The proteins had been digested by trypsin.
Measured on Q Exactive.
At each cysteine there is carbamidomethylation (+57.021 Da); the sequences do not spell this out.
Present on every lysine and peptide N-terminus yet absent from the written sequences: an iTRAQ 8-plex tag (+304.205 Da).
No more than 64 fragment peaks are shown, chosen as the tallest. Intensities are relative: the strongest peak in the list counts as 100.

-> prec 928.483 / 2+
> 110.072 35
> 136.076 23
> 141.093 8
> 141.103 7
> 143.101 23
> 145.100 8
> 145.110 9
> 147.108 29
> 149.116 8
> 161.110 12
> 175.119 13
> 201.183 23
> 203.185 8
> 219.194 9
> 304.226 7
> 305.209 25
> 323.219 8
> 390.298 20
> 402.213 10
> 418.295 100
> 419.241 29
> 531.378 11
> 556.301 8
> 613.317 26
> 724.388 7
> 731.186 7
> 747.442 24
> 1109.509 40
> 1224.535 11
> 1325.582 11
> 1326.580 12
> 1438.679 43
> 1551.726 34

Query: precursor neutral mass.
1854.951 Da, from (m/z − 1.00728) × 2.

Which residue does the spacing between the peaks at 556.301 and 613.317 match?
The distance between the peaks is 57.016, which fits the residue mass of glycine (G), 57.021.

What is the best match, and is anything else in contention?
- ILTDYGFEGHPFR, probability 0.99

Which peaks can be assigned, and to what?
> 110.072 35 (immonium H)
> 136.076 23 (immonium Y)
> 141.093 8 (?)
> 141.103 7 (?)
> 143.101 23 (?)
> 145.100 8 (?)
> 145.110 9 (?)
> 147.108 29 (?)
> 149.116 8 (?)
> 161.110 12 (?)
> 175.119 13 (y1)
> 201.183 23 (?)
> 203.185 8 (?)
> 219.194 9 (?)
> 304.226 7 (?)
> 305.209 25 (whole tag)
> 323.219 8 (?)
> 390.298 20 (a1)
> 402.213 10 (y3-NH3)
> 418.295 100 (b1)
> 419.241 29 (y3)
> 531.378 11 (b2)
> 556.301 8 (y4)
> 613.317 26 (y5)
> 724.388 7 (?)
> 731.186 7 (?)
> 747.442 24 (?)
> 1109.509 40 (y9)
> 1224.535 11 (y10)
> 1325.582 11 (y11)
> 1326.580 12 (y11 M+1)
> 1438.679 43 (y12)
> 1551.726 34 (?)

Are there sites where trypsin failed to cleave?
No missed sites.

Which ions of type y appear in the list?
y1, y3, y4, y5, y9, y10, y11 and y12.

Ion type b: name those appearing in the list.
b1 and b2.

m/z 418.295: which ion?
You are looking at b1 at m/z 418.295, which corresponds to the first residue (I), charge 1+.